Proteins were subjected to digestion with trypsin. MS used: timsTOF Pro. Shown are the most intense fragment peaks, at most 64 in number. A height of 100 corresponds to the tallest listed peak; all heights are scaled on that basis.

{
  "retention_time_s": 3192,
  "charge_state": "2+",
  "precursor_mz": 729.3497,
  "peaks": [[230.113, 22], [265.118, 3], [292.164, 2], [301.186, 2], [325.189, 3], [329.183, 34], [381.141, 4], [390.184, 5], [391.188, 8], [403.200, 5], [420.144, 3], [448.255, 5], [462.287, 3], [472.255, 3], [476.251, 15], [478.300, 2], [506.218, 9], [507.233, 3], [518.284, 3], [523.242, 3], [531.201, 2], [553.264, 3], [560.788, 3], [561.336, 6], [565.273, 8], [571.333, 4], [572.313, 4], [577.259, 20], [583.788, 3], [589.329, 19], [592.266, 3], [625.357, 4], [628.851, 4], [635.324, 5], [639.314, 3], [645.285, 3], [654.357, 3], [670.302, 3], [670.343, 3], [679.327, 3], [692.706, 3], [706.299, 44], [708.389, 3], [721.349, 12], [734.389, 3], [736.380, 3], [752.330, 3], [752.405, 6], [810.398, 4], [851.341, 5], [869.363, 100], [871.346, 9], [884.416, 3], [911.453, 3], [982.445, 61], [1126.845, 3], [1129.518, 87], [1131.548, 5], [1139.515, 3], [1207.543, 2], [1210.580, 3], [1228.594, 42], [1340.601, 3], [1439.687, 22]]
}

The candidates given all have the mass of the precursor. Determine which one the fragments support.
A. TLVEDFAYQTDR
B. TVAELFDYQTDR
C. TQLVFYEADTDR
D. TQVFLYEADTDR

Pick D, TQVFLYEADTDR.

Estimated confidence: high, 99%
What each peak is: y3+ +TDR 391.19 | y4+ +D 506.22 | y5+ +A 577.26 | y6+ +E 706.30 | y7+ +Y 869.36 | y8+ +L 982.45 | y9+ +F 1129.52 | y9++ 565.27 | y10+ +V 1228.59 | b2+ +TQ 230.11 | b3+ +V 329.18 | b4+ +F 476.25 | b5+ +L 589.33 | b6+ +Y 752.41 | y7-H2O+ 851.34 | y10-H2O+ 1210.58 | y11-NH3++ 670.30 | b5-H2O+ 571.33 | b5-NH3+ 572.31 | b6-H2O+ 734.39 | a3+ 301.19 | a4+ 448.26 | a5+ 561.34 | internal FLYE 553.26